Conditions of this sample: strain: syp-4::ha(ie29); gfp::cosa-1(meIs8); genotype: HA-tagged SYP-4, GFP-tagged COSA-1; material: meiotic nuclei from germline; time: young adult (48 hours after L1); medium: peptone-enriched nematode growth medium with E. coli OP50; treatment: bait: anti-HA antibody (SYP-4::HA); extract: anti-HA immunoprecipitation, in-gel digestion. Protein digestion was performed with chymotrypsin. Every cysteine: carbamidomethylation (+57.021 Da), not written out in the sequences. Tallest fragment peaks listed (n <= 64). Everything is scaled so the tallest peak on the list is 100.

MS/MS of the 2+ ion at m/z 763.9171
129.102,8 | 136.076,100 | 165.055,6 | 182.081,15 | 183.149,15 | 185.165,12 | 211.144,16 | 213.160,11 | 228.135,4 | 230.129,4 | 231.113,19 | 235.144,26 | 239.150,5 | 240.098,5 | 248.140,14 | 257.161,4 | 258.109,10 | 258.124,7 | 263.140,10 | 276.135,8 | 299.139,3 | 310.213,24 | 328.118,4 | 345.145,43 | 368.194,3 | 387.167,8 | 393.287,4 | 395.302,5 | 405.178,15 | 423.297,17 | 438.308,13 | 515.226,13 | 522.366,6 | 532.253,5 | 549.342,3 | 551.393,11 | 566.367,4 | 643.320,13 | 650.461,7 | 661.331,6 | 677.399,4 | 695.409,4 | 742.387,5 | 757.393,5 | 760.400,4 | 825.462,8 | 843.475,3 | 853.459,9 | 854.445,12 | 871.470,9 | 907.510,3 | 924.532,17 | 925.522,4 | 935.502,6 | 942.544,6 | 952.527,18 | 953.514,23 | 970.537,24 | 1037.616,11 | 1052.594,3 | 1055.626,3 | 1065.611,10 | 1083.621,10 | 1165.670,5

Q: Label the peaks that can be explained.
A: Y immonium = 136.076 | y(1) = 182.081 | int. PI-CO = 183.149 | int. IV-CO = 185.165 | int. PI = 211.144 | int. IV = 213.160 | int. VY-CO = 235.144 | int. EQ-H2O = 240.098 | a(2) = 248.140 | int. QK = 257.161 | int. EQ = 258.109 | b(2)-H2O = 258.124 | int. VY = 263.140 | b(2) = 276.135 | int. PIV = 310.213 | y(2) = 345.145 | b(3)-H2O = 387.167 | b(3) = 405.178 | int. PIVI = 423.297 | int. KPIV = 438.308 | b(4)-H2O = 515.226 | int. PIVIV = 522.366 | b(5)-H2O = 643.320 | b(5) = 661.331 | a(7) = 843.475 | b(7)-H2O = 853.459 | b(7)-NH3 = 854.445 | b(7) = 871.470 | a(8) = 942.544 | b(8)-H2O = 952.527 | b(8)-NH3 = 953.514 | b(8) = 970.537 | a(9) = 1055.626 | b(9)-H2O = 1065.611 | b(9) = 1083.621 | b(10)-NH3 = 1165.670

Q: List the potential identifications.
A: QFEQKPIVIVYY (0.99)

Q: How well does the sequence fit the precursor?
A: Taking 763.9163 as the calculated m/z, the error equals +1.0 ppm.

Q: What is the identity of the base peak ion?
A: Peak m/z 136.076 -> Y immonium: the immonium ion of tyrosine.